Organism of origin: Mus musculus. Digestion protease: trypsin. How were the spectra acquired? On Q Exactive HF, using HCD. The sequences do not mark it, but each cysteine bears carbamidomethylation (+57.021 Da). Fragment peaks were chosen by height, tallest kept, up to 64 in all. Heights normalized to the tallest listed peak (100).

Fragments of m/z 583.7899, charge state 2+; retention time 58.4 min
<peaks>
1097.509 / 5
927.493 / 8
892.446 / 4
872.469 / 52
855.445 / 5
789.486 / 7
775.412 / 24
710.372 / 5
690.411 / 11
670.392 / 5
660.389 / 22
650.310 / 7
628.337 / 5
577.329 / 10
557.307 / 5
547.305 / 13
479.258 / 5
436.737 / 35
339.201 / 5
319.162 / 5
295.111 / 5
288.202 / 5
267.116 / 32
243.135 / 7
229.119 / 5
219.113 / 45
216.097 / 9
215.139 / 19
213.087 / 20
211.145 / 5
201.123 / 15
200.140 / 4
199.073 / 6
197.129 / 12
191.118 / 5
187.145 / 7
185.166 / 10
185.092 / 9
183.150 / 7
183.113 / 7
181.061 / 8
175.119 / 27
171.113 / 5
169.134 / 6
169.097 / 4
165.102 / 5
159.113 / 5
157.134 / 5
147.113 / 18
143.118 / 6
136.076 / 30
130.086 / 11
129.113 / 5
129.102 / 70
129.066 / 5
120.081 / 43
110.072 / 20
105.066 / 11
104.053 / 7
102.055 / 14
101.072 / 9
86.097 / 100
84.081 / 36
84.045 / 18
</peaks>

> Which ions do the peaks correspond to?
175.12 → y1 +R
288.20 → y2 +I
547.31 → y4 +CV
660.39 → y5 +I
775.41 → y6 +D
872.47 → y7 +P
436.74 → y7^2
295.11 → b2 +YM
855.45 → y7-NH3
267.12 → a2
86.10 → imm(L/I)
104.05 → imm(M)
129.11 → imm(R)
136.08 → imm(Y)

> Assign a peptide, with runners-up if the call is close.
YMPDICVIR (confidence 99%)

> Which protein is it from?
Ubiquitin carboxyl-terminal hydrolase 9X (Usp9x, P70398), residues 1232 to 1240.

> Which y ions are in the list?
y1, y2, y4, y5, y6 and y7.